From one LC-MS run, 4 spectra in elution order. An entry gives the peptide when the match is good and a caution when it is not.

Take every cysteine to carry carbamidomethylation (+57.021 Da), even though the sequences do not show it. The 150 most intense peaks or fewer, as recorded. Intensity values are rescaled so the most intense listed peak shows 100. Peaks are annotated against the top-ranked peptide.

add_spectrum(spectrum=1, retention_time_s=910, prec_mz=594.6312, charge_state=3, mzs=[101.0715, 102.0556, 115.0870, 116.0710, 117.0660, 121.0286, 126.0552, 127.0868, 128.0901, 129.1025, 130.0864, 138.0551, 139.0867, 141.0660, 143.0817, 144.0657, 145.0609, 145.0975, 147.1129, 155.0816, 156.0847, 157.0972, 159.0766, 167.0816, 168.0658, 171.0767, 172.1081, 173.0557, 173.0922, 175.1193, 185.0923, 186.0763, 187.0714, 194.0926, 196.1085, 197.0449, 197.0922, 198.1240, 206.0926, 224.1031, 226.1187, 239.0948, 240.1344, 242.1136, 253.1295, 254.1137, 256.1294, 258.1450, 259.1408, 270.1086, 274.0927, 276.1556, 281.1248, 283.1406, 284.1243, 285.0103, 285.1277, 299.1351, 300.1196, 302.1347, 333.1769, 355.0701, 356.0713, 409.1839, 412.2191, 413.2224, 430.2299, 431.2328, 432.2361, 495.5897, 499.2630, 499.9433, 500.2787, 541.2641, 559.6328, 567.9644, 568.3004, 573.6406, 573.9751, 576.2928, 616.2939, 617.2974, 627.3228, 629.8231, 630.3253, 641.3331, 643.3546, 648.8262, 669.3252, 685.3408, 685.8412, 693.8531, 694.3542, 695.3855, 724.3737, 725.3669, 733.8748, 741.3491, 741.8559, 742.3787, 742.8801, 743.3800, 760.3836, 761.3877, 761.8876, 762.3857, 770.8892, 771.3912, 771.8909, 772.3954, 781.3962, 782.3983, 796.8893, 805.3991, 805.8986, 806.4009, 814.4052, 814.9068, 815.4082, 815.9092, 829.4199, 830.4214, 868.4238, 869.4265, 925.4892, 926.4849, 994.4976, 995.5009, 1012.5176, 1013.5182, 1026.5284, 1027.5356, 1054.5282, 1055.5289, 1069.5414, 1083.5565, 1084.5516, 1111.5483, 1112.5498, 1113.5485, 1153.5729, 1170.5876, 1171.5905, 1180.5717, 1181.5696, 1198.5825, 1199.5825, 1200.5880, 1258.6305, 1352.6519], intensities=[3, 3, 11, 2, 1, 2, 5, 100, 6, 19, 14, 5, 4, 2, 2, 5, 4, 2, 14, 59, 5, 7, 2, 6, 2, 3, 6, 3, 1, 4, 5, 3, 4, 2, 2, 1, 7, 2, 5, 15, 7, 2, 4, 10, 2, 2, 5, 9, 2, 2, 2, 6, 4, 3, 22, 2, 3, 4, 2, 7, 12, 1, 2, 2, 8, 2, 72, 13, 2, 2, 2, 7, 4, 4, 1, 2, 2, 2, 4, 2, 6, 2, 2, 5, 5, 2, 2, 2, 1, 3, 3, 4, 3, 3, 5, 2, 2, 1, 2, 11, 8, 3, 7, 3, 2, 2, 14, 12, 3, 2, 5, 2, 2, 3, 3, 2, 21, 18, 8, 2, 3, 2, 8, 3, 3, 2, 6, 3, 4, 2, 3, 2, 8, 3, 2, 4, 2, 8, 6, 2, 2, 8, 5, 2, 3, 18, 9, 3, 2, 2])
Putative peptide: no confident match

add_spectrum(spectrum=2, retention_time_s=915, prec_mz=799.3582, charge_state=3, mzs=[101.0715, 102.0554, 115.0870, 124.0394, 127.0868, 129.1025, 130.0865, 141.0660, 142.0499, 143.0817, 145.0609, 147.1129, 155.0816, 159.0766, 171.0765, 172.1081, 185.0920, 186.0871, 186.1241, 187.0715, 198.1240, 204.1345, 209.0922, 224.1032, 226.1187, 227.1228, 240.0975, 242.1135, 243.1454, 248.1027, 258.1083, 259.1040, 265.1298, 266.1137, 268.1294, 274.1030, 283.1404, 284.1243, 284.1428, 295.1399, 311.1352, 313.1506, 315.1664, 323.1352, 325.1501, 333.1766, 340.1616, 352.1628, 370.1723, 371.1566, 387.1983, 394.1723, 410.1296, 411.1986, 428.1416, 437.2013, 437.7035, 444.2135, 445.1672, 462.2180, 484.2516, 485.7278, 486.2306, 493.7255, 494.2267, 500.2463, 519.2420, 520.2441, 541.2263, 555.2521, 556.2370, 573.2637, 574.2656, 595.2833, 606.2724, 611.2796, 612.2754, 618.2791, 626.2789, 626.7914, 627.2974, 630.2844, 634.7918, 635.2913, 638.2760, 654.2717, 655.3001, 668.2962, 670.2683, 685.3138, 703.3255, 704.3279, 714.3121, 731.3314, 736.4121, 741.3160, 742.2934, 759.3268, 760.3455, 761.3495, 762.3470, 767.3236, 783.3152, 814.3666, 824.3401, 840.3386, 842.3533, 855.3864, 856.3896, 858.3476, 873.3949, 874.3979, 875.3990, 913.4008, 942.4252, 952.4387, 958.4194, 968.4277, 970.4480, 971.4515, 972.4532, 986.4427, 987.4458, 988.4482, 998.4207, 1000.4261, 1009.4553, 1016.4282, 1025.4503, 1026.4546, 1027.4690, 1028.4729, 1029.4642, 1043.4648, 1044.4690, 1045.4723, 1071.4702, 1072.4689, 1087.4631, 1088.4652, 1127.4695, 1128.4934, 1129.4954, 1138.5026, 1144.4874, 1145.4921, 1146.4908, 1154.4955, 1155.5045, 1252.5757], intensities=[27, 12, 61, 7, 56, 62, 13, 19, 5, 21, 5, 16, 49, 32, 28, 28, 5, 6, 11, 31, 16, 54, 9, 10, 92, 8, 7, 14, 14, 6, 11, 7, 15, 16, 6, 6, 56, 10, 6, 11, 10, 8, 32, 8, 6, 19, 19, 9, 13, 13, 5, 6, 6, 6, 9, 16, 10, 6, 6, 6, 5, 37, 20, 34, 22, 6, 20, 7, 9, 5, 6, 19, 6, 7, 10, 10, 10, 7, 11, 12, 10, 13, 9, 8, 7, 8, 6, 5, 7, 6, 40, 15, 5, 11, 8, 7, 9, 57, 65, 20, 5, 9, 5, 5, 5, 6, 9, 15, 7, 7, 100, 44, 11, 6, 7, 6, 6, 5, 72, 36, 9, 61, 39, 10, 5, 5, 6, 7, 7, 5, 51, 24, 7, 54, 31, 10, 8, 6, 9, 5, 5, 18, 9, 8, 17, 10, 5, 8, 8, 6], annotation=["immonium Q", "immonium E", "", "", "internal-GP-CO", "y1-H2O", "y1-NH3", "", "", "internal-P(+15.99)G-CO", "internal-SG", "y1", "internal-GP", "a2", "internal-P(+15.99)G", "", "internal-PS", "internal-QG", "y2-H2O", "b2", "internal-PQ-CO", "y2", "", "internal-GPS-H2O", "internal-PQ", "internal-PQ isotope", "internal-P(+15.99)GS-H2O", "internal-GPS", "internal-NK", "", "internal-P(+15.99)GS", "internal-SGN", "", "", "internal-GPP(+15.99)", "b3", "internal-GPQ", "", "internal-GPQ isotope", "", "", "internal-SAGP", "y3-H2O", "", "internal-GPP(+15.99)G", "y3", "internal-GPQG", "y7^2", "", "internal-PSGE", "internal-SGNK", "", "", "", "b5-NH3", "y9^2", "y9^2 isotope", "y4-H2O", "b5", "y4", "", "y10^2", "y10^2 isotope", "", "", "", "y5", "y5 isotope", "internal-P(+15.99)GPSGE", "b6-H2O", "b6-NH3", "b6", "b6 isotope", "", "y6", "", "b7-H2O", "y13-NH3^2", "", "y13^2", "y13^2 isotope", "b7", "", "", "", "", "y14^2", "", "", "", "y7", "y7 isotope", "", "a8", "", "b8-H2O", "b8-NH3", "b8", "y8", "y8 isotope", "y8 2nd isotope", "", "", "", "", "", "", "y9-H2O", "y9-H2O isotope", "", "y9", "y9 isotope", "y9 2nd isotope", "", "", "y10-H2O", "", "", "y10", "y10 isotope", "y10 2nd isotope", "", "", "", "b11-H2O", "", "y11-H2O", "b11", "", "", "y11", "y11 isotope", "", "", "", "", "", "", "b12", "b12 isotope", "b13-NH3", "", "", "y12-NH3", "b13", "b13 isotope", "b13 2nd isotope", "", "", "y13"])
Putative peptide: GESGNKGEP(+15.99)GSAGPQGPP(+15.99)GPSGEEGK - 65%; GESGNKGEPGSAGPQGP(+15.99)P(+15.99)GPSGEEGK - 5%

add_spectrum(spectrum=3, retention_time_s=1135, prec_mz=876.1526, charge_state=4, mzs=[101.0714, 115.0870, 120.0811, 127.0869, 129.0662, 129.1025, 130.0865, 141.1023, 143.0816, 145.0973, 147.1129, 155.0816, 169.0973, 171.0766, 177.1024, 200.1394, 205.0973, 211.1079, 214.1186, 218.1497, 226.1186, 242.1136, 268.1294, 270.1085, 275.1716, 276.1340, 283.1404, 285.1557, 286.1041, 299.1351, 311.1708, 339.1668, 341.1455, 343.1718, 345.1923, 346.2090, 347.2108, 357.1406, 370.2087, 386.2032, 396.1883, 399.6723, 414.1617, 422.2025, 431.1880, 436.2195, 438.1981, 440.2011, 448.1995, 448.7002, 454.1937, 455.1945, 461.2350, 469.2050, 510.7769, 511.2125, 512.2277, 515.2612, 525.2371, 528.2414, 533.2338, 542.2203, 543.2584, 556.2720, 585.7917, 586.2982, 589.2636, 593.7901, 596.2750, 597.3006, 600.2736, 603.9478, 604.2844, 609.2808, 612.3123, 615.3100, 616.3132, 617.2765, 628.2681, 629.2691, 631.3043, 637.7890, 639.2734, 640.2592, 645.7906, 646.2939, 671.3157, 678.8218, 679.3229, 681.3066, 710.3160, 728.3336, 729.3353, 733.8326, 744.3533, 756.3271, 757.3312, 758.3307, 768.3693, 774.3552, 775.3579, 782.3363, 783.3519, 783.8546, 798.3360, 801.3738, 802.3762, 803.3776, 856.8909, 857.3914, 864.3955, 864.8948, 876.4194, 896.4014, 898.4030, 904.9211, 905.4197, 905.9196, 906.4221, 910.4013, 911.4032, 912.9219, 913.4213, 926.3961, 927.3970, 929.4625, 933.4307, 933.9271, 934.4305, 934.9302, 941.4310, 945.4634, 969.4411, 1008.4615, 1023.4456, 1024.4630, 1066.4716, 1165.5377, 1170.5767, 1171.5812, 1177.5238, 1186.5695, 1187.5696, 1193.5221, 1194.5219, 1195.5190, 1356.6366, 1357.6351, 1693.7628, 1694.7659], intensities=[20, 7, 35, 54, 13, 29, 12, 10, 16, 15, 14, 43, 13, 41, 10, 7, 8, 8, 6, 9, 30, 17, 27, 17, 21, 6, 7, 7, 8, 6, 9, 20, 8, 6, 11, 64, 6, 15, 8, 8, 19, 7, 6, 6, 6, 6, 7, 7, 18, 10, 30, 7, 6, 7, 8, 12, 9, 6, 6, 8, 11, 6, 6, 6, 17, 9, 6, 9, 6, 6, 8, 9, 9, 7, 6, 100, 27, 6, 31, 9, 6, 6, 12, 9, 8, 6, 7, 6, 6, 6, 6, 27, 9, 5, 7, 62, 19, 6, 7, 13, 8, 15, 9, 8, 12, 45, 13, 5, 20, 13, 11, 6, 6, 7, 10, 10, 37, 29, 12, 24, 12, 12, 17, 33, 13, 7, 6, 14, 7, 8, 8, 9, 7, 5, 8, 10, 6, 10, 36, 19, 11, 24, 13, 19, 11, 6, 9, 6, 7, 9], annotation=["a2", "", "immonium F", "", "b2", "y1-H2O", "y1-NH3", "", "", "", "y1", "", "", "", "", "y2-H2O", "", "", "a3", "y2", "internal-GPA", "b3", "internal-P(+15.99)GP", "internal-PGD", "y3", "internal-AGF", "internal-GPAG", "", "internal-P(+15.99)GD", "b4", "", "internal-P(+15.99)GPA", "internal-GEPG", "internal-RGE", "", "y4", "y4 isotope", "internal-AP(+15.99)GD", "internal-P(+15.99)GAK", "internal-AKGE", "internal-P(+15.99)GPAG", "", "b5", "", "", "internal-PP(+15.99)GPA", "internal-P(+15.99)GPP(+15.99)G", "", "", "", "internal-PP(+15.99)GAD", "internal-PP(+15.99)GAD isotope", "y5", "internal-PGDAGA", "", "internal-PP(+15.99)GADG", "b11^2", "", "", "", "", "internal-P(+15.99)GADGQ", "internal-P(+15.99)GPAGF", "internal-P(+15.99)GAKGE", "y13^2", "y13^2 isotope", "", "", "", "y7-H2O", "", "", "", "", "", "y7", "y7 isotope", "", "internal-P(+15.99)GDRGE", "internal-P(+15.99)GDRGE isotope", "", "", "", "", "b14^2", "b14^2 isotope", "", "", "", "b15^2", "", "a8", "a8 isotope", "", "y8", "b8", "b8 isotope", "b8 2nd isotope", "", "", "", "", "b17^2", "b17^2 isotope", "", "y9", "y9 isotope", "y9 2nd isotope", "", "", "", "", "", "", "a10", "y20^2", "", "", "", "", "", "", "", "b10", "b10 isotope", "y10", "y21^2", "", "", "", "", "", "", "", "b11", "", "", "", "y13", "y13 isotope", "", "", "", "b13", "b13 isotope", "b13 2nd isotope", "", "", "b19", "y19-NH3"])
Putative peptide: GAP(+15.99)GDRGEP(+15.99)GPP(+15.99)GPAGFAGPP(+15.99)GADGQP(+15.99)GAKGEPGDAGAK - 65%

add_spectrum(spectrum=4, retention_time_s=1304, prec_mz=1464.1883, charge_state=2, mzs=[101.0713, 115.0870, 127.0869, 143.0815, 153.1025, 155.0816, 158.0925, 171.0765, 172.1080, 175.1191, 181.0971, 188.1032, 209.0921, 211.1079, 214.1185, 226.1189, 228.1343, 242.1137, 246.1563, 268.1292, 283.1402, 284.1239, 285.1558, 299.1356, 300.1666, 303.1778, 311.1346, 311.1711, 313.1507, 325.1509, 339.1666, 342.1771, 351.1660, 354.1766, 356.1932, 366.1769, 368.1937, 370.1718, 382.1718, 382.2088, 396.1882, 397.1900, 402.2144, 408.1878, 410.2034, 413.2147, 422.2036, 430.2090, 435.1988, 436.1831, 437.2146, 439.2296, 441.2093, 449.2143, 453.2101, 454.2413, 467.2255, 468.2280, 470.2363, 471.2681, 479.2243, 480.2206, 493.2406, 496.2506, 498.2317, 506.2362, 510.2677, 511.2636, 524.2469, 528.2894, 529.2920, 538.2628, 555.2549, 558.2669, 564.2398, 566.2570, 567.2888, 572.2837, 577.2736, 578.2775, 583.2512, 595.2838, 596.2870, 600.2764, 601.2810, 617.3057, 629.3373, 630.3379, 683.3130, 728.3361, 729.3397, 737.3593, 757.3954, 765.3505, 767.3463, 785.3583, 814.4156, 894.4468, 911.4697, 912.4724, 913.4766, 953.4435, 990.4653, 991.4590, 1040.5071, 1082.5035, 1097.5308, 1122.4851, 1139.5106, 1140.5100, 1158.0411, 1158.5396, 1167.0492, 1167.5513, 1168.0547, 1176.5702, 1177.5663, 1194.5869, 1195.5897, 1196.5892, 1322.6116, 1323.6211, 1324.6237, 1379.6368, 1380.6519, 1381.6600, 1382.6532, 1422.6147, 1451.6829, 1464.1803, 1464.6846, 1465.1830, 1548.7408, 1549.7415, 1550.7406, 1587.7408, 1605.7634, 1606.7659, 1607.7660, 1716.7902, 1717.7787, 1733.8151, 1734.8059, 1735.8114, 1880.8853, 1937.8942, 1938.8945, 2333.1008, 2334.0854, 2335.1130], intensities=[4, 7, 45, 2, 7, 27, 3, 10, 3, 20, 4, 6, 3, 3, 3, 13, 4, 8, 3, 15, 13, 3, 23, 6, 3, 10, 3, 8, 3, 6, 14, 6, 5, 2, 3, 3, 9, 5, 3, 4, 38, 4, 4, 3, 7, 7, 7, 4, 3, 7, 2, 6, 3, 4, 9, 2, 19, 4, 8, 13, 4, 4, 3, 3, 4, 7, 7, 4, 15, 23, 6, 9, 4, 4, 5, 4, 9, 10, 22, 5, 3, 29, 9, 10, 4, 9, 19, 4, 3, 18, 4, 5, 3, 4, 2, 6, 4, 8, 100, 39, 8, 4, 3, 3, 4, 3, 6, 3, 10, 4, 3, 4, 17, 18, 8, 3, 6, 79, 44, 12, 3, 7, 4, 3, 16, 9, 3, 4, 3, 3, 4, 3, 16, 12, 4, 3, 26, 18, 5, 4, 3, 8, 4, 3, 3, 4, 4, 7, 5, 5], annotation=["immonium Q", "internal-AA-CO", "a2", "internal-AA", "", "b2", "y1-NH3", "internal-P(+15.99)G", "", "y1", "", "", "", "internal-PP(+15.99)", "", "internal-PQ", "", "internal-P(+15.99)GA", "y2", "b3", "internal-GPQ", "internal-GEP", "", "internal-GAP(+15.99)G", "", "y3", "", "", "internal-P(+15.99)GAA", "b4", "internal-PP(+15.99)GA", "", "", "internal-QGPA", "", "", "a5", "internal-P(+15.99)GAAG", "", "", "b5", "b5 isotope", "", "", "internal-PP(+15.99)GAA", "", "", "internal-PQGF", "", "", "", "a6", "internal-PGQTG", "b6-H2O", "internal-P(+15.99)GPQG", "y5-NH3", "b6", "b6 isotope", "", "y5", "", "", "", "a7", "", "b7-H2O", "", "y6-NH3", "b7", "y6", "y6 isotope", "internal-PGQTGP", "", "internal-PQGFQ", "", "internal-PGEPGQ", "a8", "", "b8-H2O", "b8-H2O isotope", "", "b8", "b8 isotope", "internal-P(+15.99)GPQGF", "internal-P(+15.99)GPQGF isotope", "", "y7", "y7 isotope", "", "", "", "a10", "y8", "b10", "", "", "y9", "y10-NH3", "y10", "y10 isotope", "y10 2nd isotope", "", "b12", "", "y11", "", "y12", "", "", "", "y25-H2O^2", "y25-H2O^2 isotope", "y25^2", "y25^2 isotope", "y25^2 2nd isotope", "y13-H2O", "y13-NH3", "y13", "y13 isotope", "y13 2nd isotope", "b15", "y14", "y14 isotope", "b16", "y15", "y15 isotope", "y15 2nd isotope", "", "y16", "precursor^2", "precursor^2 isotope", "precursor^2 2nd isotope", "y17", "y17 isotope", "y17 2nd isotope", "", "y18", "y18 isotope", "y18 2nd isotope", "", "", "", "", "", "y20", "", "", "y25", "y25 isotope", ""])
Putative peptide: GPP(+15.99)GAAGAP(+15.99)GPQGFQGPAGEPGEPGQTGPAGAR - 65%; GP(+15.99)PGAAGAP(+15.99)GPQGFQGPAGEPGEPGQTGPAGAR - 5%

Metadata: The sample under study is from Homo sapiens. Human Achilles (energy storing) and anterior tibialis (positional) tendons from middle-aged and old donors were compared. Interfascicular matrix and fascicle regions were laser-captured separately for proteomics to test whether Achilles IFM is specialised and changes with ageing. The sample: material: anterior tibialis tendon; extract: fascicle (laser capture). The protein sample was treated with trypsin for digestion. Which instrument? Q Exactive.